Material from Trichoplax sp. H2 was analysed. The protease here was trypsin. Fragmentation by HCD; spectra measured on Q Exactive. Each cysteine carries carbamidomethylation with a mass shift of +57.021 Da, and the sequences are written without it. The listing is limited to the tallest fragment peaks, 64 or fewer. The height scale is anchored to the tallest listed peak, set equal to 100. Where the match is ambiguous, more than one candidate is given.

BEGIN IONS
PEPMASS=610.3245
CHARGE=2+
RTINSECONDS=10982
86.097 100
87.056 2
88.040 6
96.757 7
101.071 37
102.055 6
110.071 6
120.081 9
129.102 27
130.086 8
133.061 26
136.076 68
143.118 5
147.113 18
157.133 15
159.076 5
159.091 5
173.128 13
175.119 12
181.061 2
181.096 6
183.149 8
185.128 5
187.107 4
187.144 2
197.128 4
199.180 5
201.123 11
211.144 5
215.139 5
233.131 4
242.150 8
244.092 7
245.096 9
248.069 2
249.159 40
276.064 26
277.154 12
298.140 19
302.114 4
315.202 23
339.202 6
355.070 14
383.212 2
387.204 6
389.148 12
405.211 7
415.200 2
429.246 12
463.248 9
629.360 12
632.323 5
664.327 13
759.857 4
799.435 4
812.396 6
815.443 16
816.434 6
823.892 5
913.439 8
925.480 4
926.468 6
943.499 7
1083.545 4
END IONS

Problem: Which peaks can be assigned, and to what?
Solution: imm(L/I) 86.097; imm(N) 87.056; imm(Q) 101.071; y1-H2O 129.102; y1-NH3 130.086; imm(Y) 136.076; y1 147.113; imm(W) 159.091; y2-NH3 201.123; int(LQ) 242.150; a2 249.159; b2 277.154; y3 315.202; b3-H2O 387.204; b3 405.211; y4 429.246; y8-H2O++ 463.248; y6 629.360; y7 815.443; y8-H2O 925.480; y8-NH3 926.468; y8 943.499

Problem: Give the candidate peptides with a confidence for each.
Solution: YLQWSINPAK 99%
Probable co-eluting peptide: DCLIPM[Oxidation]GITSENVAHR [z=3] - y1 175.119; b2 276.064; y3 383.212; b3 389.148; y7 812.396; y10 1083.545